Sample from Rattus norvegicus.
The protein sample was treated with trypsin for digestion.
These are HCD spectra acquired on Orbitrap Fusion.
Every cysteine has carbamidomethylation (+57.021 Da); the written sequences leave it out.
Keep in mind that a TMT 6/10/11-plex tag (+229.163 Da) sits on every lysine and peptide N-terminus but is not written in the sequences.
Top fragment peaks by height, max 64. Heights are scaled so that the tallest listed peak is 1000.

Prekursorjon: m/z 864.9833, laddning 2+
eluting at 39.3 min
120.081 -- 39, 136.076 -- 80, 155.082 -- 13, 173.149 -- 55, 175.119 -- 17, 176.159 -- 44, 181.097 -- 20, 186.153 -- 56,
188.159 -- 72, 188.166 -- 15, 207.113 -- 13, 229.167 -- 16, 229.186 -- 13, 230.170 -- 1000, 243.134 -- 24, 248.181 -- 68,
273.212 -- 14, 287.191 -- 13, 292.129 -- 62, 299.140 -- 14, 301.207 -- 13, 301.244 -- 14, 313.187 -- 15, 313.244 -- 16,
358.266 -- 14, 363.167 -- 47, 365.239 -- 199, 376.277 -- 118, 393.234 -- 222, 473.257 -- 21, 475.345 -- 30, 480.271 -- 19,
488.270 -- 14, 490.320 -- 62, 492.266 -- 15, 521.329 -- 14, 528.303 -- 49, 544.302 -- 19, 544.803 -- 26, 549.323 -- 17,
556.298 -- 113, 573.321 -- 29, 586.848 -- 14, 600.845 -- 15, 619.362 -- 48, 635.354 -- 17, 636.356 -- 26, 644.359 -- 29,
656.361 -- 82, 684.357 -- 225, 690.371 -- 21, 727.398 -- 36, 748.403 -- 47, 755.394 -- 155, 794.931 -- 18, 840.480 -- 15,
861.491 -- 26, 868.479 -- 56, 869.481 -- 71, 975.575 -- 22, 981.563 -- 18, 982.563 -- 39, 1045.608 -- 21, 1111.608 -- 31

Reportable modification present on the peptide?
The answer is no.

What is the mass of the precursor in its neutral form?
Neutral mass: 1727.952 Da; formula: (m/z − 1.00728) × 2.

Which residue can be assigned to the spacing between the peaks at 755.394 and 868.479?
It works out to 113.085, which fits leucine or isoleucine (L/I) (residue mass 113.084).

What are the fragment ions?
376.277 → y1
490.320 → y2
619.362 → y3
748.403 → y4
861.491 → y5
1045.608 → y7
393.234 → b1
556.298 → b2
684.357 → b3
755.394 → b4
868.479 → b5
981.563 → b6
358.266 → y1-18
365.239 → a1
528.303 → a2
656.361 → a3
727.398 → a4
840.480 → a5
243.134 → int. LE
292.129 → int. YQ
313.187 → int. QAI
363.167 → int. YQA
136.076 → Y immonium
230.170 → cleaved tag

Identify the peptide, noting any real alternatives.
YYQAILEENK
Est. probability: 0.99